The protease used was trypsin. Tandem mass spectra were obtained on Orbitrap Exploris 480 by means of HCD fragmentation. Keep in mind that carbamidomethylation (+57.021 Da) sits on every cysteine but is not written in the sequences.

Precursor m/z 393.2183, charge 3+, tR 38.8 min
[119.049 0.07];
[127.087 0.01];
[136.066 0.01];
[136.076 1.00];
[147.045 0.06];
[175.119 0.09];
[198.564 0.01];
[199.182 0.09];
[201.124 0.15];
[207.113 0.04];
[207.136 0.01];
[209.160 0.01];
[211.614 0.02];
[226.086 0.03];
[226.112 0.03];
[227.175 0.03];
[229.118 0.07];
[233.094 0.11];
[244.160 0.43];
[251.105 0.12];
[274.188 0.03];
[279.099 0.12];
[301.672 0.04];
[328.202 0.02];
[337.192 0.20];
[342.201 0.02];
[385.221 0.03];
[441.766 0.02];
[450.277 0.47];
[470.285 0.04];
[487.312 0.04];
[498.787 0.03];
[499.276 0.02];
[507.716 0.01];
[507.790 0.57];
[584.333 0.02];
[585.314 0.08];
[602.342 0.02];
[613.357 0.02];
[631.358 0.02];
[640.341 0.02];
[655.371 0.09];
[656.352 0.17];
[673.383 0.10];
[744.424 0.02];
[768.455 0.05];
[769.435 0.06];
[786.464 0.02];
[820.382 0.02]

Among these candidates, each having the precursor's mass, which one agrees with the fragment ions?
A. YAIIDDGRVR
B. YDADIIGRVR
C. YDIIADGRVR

C
Ion types: b and y; matched: 7 for A, 7 for B and 12 for C.

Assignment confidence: 99%
Labelled peaks: {"immonium Y": 136.076, "y9++": 507.790, "y8++": 450.277, "y4++": 244.160, "y6++": 337.192, "y6-NH3+": 656.352, "DI-CO internal": 201.124, "a2+": 251.105, "b2+": 279.099, "y6+": 673.383, "II-CO internal": 199.182, "y6-H2O+": 655.371, "y1+": 175.119, "y5-NH3+": 585.314, "DI internal": 229.118, "y7-NH3+": 769.435, "y7-H2O+": 768.455, "y4-NH3+": 470.285, "y5++": 301.672, "y4+": 487.312, "y2+": 274.188, "y7-NH3++": 385.221, "II internal": 227.175, "y9-H2O++": 498.787, "y5+": 602.342, "y8-NH3++": 441.766, "y9-NH3++": 499.276, "y5-H2O+": 584.333, "y7+": 786.464, "y3-NH3++": 207.136}